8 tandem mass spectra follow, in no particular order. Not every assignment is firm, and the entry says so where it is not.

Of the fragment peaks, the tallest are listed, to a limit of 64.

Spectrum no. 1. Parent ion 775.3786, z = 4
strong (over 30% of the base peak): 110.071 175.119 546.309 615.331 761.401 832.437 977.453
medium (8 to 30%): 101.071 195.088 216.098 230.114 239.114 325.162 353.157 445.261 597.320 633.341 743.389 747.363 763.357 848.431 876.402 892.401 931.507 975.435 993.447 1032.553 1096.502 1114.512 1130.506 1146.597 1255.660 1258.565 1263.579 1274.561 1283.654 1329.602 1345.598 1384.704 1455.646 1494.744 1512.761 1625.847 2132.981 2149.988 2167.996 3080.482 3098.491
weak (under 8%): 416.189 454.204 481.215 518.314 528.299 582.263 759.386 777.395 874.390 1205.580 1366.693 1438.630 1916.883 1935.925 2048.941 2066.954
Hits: no confident match
Measured neutral mass: 3097.485 Da

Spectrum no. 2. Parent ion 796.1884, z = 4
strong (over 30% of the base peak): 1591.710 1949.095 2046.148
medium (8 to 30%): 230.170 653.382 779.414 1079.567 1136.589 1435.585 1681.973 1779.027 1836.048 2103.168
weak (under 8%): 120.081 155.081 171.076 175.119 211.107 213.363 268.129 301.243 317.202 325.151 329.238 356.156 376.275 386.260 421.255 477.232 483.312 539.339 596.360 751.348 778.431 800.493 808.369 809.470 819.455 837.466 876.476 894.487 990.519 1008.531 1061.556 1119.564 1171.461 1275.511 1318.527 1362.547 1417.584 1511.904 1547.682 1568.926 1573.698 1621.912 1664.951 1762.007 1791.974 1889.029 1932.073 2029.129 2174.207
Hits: {"[TMT6plex]-VGPP[Oxidation]GPSGNAGPP[Oxidation]GPP[Oxidation]GPAGK[TMT6plex]EGGK[TMT6plex]GPR": "90%"}
Calculated mass: 3180.7248 Da; Precursor error: -0.1 ppm; Intensity explained: 62%; Bond coverage: 18 of 27; Measured neutral mass: 3180.724 Da
Annotated peaks: 1949.095 (y16), 2046.148 (y17), 1779.027 (y14), 1836.048 (y15), 1681.973 (y13), 2103.168 (y18), 653.382 (b5), 1079.567 (b10), 1136.589 (b11), 230.170 (tag ion), 1008.531 (b9), 386.260 (b2), 175.119 (y1), 837.466 (b7), 1119.564 (b11-NH3), 1568.926 (y12), 268.129 (int. GPP[Oxidation]), 329.238 (b1), 1511.904 (y11), 819.455 (b7-H2O), 483.312 (b3), 2029.129 (y17-NH3), 2174.207 (y19), 1932.073 (y16-NH3), 800.493 (y6), 1762.007 (y14-NH3), 894.487 (b8), 155.081 (int. GP), 809.470 (a7), 596.360 (b4), 301.243 (a1), 171.076 (int. P[Oxidation]G), 356.156 (int. PSGN), 325.151 (int. GPP[Oxidation]G), 876.476 (b8-H2O), 990.519 (b9-H2O), 211.107 (int. PP[Oxidation]), 1061.556 (b10-H2O), 1664.951 (y13-NH3)

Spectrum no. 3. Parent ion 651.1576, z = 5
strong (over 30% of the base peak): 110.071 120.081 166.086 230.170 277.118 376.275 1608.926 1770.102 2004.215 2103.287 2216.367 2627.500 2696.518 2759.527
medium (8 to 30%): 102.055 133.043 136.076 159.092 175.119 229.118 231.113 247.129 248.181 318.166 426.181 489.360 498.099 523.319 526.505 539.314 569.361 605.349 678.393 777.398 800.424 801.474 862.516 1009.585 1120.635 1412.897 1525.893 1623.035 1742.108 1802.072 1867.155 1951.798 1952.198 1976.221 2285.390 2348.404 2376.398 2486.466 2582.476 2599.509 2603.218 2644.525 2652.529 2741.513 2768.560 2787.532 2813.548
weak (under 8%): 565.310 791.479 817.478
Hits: {"[TMT6plex]-ISK[TMT6plex]EVLAGRPLFPHVLC[Carbamidomethyl]HNC[Carbamidomethyl]AVEF": "70%"}
Measured neutral mass: 3250.752 Da
Annotated peaks: 2004.215 (b14), 110.071 (imm(H)), 120.081 (imm(F)), 2627.500 (b19), 1770.102 (b12), 230.170 (tag ion), 2103.287 (b15), 2216.367 (b16), 2759.527 (a20), 277.118 (y2-H2O), 166.086 (y1), 1976.221 (a14), 2376.398 (b17), 2787.532 (b20), 2348.404 (a17), 1623.035 (b11), 102.055 (imm(E)), 2599.509 (a19), 1742.108 (a12), 1867.155 (b13), 133.043 (imm(C(cam))), 1412.897 (b9), 229.118 (int. EV)

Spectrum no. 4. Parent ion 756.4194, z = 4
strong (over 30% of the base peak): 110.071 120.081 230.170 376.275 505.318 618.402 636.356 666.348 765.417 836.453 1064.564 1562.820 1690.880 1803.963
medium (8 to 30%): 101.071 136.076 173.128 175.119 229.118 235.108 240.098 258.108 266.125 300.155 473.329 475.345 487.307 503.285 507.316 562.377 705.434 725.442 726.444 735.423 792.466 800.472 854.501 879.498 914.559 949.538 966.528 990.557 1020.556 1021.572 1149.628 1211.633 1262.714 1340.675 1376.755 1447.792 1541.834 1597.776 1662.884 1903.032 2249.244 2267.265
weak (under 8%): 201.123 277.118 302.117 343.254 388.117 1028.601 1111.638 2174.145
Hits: {"[TMT6plex]-DGDK[TMT6plex]FQINADQLVVGDLVEMK[TMT6plex] as its M+1 isotope": "99%"}
Calculated mass: 3020.6461 Da; Intensity explained: 41%; Bond coverage: 15 of 20; Measured neutral mass: 3021.648 Da (M+1 peak)
Annotated peaks: 376.275 (y1), 1690.880 (b11), 120.081 (imm(F)), 1562.820 (b10), 1803.963 (b12), 230.170 (tag ion), 636.356 (y3), 735.423 (y4), 507.316 (y2), 1149.628 (b6), 1262.714 (b7), 1903.032 (b13), 1376.755 (b8), 1447.792 (b9), 1020.556 (y7), 1021.572 (b5), 1662.884 (a11), 101.071 (imm(Q)), 2174.145 (b16)

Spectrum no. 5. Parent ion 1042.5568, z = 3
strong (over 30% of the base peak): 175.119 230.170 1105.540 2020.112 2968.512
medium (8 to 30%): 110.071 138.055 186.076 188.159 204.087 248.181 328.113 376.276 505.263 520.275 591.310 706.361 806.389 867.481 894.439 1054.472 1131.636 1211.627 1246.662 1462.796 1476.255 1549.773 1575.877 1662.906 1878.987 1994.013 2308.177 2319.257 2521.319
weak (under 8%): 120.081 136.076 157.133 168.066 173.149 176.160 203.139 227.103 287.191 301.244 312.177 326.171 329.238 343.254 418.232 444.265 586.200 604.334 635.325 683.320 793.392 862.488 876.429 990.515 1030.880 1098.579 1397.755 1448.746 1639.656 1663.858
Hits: {"[TMT6plex]-GMSVSDLADK[TMT6plex]LSTDDLNSLIAHAHR as its M+1 isotope": "99%"}
Calculated mass: 3123.6388 Da; Intensity explained: 59%; Bond coverage: 17 of 24; Measured neutral mass: 3124.649 Da (M+1 peak)
Annotated peaks: 230.170 (tag ion), 2020.112 (y16), 175.119 (y1), 1105.540 (b9), 806.389 (b6), 110.071 (imm(H)), 1994.013 (b15), 1131.636 (y10), 1878.987 (b14), 1575.877 (b11), 1462.796 (b10), 1246.662 (y11), 1662.906 (b12), 505.263 (b3), 1549.773 (y14), 2319.257 (y19), 2308.177 (b18), 591.310 (y5), 2521.319 (y21), 520.275 (y4), 312.177 (y2), 990.515 (b8), 604.334 (b4), 287.191 (b1), 418.232 (b2)

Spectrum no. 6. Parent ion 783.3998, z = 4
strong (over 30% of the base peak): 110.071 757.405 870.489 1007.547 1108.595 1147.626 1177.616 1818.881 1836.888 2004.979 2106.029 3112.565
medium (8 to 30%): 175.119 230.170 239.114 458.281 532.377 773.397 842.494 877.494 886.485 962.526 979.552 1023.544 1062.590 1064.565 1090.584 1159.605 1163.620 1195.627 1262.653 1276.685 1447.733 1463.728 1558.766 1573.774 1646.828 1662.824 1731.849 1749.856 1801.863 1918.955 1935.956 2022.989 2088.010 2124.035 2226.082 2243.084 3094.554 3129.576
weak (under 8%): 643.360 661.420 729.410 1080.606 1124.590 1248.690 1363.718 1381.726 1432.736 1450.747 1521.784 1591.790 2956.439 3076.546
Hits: no peptide assigned
Measured neutral mass: 3129.570 Da

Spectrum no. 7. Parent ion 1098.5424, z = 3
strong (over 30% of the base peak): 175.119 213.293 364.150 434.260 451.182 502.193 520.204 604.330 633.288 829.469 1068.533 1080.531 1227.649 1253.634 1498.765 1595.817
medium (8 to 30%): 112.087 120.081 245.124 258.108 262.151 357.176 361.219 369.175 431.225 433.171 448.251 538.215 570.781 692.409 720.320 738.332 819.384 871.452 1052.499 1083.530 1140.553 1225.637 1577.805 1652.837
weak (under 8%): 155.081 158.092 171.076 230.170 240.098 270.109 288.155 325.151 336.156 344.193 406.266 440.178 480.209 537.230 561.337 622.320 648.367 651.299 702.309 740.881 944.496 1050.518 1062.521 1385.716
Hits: {"[TMT6plex]-GFP[Oxidation]GPP[Oxidation]GPDGLP[Oxidation]GSMGPP[Oxidation]GTPSVDHGFLVTR": "65%"}
Measured neutral mass: 3292.605 Da
Annotated peaks: 1227.649 (y11), 175.119 (y1), 829.469 (y7), 1595.817 (y15), 604.330 (b4), 1253.634 (b11), 1068.533 (y21-H2O 2+), 1498.765 (y14), 434.260 (b2), 1140.553 (b10), 120.081 (imm(F)), 258.108 (int. P[Oxidation]GS), 1083.530 (b9), 1577.805 (y15-H2O), 871.452 (b7), 1225.637 (a11), 1652.837 (y16), 369.175 (int. PP[Oxidation]GT), 692.409 (y6), 112.087 (imm(R-NH3)), 325.151 (int. GPP[Oxidation]G), 240.098 (int. P[Oxidation]GS-H2O), 155.081 (int. GP), 171.076 (int. P[Oxidation]G), 230.170 (tag ion), 158.092 (y1-NH3), 406.266 (a2), 480.209 (int. PP[Oxidation]GPD), 270.109 (int. GPD), 944.496 (y8), 1385.716 (y13), 440.178 (int. P[Oxidation]GPDG), 740.881 (y14-H2O 2+), 537.230 (int. PP[Oxidation]GPDG)

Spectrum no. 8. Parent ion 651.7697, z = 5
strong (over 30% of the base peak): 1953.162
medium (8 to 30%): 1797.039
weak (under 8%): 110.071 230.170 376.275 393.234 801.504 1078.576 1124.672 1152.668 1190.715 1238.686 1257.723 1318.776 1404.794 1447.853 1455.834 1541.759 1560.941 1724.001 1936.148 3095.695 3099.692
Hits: {"[TMT6plex]-EADK[TMT6plex]AVQGFHTGVHQAGK[TMT6plex]EAEK[TMT6plex] as its M+1 isotope": "90%"}
Calculated mass: 3252.8026 Da; Intensity explained: 9%; Bond coverage: 6 of 21; Measured neutral mass: 3253.812 Da (M+1 peak)
Annotated peaks: 230.170 (tag ion), 1455.834 (y9), 110.071 (imm(H)), 376.275 (y1), 1318.776 (y8), 1404.794 (b9), 1190.715 (y7), 1257.723 (b8)

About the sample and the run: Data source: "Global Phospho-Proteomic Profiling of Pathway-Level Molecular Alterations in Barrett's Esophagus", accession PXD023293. The sample was sourced from Homo sapiens. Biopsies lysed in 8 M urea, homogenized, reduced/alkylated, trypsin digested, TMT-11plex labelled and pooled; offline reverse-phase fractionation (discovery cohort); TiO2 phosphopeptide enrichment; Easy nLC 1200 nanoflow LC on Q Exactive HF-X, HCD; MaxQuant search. Peptides were produced with trypsin as the protease. For these measurements the instrument was Q Exactive HF-X. The software merged each recognised isotope cluster into one peak at charge 1.